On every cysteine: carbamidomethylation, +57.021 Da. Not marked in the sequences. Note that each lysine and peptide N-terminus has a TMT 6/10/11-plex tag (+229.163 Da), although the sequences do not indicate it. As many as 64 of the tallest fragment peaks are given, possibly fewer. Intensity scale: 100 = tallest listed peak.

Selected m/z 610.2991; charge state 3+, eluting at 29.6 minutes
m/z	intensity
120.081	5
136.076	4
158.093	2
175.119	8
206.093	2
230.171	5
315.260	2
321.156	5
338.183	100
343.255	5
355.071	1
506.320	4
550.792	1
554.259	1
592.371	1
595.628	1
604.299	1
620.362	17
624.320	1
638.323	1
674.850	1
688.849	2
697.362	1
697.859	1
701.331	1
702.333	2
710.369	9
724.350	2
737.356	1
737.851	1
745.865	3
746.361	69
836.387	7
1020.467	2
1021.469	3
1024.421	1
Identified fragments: nothing assigned
Possible identities: unidentified
Observed mass: 1827.875 Da

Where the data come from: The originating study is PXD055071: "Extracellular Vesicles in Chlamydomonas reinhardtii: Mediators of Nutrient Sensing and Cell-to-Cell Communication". The sample was sourced from Chlamydomonas reinhardtii. Conditions of this sample: material: extracellular vesicles from culture medium. Proteolysis was carried out with trypsin. Which instrument and fragmentation? Orbitrap Fusion and HCD.